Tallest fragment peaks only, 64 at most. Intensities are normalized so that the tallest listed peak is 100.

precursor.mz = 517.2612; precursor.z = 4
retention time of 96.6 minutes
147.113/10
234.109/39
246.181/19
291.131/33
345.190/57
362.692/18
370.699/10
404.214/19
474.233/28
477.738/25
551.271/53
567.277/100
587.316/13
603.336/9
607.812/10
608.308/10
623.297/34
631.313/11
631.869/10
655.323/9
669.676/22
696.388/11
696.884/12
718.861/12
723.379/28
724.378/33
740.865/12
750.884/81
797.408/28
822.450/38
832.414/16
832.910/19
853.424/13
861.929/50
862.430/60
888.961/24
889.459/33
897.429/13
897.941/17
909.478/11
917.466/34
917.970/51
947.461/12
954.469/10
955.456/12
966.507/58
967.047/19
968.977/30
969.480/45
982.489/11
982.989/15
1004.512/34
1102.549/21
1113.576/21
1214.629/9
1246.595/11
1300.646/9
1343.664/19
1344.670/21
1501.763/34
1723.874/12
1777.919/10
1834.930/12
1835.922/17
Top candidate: SEGLYRVSGFTEHIEDVK - very strong, 99%
Modified residues: none
Formula: C91H140N24O31
Mass error: +2.0 ppm
Share of listed intensity explained: 84%
Backbone bonds with an ion: 15 of 17
Protein: Beta-chimaerin (Chn2, Q80XD1)
Residues: 172-189
Neutral mass: 2065.016 Da
Order not shown by the fragments: S1-E2, D16-V17
Labelled peaks:
* 147.113 = y1
* 234.109 = c2
* 246.181 = y2
* 291.131 = c3
* 345.190 = z3
* 362.692 = z6++
* 404.214 = c4
* 474.233 = z4
* 477.738 = z8++
* 551.271 = z9++
* 567.277 = c5
* 587.316 = z5
* 603.336 = y5
* 607.812 = c11++
* 608.308 = c11++ isotope
* 623.297 = z11++
* 723.379 = c6
* 724.378 = z6
* 740.865 = c13++
* 750.884 = z13++
* 797.408 = c14++
* 822.450 = c7
* 832.414 = z14++
* 832.910 = z14++ isotope
* 853.424 = z7
* 861.929 = c15++
* 862.430 = c15++ isotope
* 888.961 = z15++
* 889.459 = z15++ isotope
* 909.478 = c8
* 917.466 = z16++
* 917.970 = z16++ isotope
* 954.469 = z8
* 966.507 = c9
* 968.977 = c17++
* 969.480 = c17++ isotope
* 1102.549 = z9+H
* 1113.576 = c10
* 1214.629 = c11
* 1246.595 = z11+H
* 1343.664 = c12
* 1344.670 = z12
* 1501.763 = z13+H
* 1777.919 = z15+H
* 1834.930 = z16+H
* 1835.922 = z16+H isotope

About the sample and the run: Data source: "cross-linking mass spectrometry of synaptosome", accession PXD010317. Sample organism: Mus musculus. Experimental condition: run type: fraction series; strain: C57BL/6; material: cerebellum; extract: synaptosome fraction; treatment: DSSO cross-linking; fraction: SCX fraction 19. Digestion was done with trypsin. Acquisition: ETD on LTQ Orbitrap Elite.